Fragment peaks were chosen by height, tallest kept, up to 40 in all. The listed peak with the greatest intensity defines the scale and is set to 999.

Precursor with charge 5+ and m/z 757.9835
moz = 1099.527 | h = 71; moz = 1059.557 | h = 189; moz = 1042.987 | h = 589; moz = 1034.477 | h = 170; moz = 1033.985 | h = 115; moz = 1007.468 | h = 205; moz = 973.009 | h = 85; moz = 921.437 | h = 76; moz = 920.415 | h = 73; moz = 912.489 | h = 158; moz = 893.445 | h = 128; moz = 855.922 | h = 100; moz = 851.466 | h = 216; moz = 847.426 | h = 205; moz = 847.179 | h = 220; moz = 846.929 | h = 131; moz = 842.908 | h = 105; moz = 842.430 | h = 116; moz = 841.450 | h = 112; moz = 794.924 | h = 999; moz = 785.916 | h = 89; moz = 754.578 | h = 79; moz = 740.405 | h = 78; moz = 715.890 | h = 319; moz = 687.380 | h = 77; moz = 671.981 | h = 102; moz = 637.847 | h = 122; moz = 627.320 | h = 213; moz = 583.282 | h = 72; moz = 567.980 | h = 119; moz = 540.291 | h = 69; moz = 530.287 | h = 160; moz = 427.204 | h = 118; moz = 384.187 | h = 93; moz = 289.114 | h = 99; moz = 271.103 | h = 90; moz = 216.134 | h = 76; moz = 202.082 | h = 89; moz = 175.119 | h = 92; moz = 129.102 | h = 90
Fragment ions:
mz,ion
175.119,y(1) +R
427.204,y(3) +HD
540.291,y(4) +L
627.320,y(5) +S
740.405,y(6) +L
841.450,y(7) +T
912.489,y(8) +A
1059.557,y(9) +F
530.287,y(9)^2
637.847,y(11)^2 +SK
687.380,y(12)^2 +V
715.890,y(13)^2 +G
794.924,y(15)^2 +AS
851.466,y(16)^2 +I
567.980,y(16)^3
973.009,y(19)^2 +DGA
202.082,b(2) +SN
289.114,b(3) +S
893.445,b(9)
583.282,b(12)^2 +SNA
855.922,b(18)^2
921.437,b(19)^2 +M
1007.468,b(21)^2 +DG
671.981,b(21)^3
1042.987,b(22)^2 +A
1099.527,b(23)^2 +I
785.916,y(15)-H2O^2
271.103,b(3)-H2O
384.187,b(4)-H2O
1033.985,b(22)-H2O^2
1034.477,b(22)-NH3^2
754.578,precursor-NH3^5
216.134,internal SK
Likeliest peptide: SNSLPHSAVSNAGSKSSVMDGAIASGVSKFATLSLHDR
P(correct): 0.99
Calculated monoisotopic mass: 3784.8802 Da
Precursor error: +0.2 ppm
Intensity explained: 85%
Backbone bonds with an ion: 20 of 37
Precursor neutral mass: 3784.881 Da

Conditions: Species of origin: Homo sapiens. The peptides come from proteins digested with trypsin. The method of fragmentation was HCD.